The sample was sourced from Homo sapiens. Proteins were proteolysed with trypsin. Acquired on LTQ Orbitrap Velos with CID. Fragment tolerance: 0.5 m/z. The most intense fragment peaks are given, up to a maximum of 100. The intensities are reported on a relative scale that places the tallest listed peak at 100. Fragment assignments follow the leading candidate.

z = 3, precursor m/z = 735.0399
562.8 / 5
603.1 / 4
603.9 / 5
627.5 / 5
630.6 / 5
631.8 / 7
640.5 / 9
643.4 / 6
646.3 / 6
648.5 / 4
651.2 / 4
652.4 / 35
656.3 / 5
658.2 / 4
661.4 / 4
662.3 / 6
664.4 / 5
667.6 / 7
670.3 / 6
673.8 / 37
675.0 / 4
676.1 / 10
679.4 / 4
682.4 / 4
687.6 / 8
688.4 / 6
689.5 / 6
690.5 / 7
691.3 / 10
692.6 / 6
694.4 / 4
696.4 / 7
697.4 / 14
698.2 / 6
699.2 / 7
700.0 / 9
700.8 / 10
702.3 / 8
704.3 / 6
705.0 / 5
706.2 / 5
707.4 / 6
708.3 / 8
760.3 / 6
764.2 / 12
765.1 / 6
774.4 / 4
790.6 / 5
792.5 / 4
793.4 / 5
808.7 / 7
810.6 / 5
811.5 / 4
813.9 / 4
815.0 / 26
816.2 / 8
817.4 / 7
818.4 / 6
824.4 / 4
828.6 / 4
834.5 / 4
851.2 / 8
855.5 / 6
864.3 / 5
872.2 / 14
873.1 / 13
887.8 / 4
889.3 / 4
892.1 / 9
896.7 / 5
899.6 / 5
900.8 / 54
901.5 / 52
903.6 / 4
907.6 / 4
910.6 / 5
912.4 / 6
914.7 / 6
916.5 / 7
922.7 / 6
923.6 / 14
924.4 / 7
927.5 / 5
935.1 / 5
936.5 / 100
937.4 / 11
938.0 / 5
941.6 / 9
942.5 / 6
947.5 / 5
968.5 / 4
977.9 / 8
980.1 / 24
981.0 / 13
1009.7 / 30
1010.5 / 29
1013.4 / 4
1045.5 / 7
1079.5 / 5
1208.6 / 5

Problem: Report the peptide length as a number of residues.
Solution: Residue count: 19.

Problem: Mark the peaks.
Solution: 916.5 (y7) | 1079.5 (y8) | 1208.6 (y9) | 640.5 (y10²⁺) | 815.0 (y13²⁺) | 872.2 (y14²⁺) | 900.8 (y15²⁺) | 936.5 (y16²⁺) | 1009.7 (y17²⁺) | 673.8 (y17³⁺) | 697.4 (y18³⁺) | 676.1 (b7) | 892.1 (y15-H2O²⁺)

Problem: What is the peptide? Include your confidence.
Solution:
1. LAM(ox)AGDTFTAEYVEFEVK(+4)R(+6), secure

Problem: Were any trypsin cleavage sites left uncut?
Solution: It has none.